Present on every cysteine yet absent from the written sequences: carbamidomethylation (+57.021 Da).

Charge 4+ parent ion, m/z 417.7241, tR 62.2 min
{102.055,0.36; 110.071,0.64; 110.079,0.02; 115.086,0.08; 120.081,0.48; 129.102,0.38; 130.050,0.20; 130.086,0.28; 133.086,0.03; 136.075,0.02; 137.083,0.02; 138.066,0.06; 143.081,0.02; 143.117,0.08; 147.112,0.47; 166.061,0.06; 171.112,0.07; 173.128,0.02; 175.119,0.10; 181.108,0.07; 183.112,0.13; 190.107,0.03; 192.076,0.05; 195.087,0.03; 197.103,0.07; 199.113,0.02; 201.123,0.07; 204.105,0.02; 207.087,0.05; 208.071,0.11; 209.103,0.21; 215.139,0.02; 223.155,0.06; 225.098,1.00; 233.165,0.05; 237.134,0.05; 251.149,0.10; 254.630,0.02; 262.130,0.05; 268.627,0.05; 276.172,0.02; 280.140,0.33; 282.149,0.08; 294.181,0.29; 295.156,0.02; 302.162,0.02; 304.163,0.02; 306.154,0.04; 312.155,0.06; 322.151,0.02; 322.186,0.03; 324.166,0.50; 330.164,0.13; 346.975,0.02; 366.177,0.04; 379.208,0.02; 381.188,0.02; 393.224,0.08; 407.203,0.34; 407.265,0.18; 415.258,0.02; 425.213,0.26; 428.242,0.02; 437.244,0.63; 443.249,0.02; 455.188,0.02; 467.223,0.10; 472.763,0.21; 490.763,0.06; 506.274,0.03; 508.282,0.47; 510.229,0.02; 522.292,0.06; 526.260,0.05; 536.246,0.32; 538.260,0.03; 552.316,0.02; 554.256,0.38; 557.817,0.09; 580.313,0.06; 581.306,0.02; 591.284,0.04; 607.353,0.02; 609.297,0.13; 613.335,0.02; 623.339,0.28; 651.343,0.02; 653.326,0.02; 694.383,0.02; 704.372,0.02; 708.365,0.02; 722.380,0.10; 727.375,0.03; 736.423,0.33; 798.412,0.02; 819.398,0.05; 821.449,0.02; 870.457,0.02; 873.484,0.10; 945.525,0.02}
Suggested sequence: SHVTEVAAHLTDLFK
Est. probability: 99%
Modifications: none; Chemical formula: C75H118N20O23; Calculated monoisotopic mass: 1666.8679 Da; Species: Homo sapiens; Measured neutral mass: 1666.867 Da; Order not fixed by the main ion series: S1-H2
Peak assignments: 147.112: y1; 294.181: y2; 407.265: y3; 522.292: y4; 623.339: y5; 736.423: y6; 873.484: y7; 437.244: y7 2+; 472.763: y8 2+; 508.282: y9 2+; 557.817: y10 2+; 225.098: b2; 324.166: b3; 425.213: b4; 554.256: b5; 653.326: b6; 129.102: y1-H2O; 130.086: y1-NH3; 276.172: y2-H2O; 428.242: y7-H2O 2+; 613.335: y11-H2O 2+; 207.087: b2-H2O; 306.154: b3-H2O; 407.203: b4-H2O; 204.105: b4-H2O 2+; 536.246: b5-H2O; 268.627: b5-H2O 2+; 197.103: a2; 526.260: a5; 115.086: internal-AA-CO; 143.081: internal-AA; 143.117: internal-VA-CO; 171.112: internal-VA; 173.128: internal-VT-CO; 181.108: internal-AH-CO; 183.112: internal-VT-H2O; 201.123: internal-VT; 209.103: internal-AH; 215.139: internal-LT; 223.155: internal-HL-CO; 237.134: internal-HV; 251.149: internal-HL; 280.140: internal-AAH; 312.155: internal-VTE-H2O; 322.186: internal-AHL; 330.164: internal-VTE; 379.208: internal-VAAH; 393.224: internal-AAHL; 443.249: internal-LTDL; 467.223: internal-HVTE; 102.055: imm E; 110.071: imm H; 120.081: imm F

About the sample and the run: This sample is of Homo sapiens origin. Sample details: material: ejaculated spermatozoa. Digestion: trypsin. For these spectra the fragmentation method was HCD.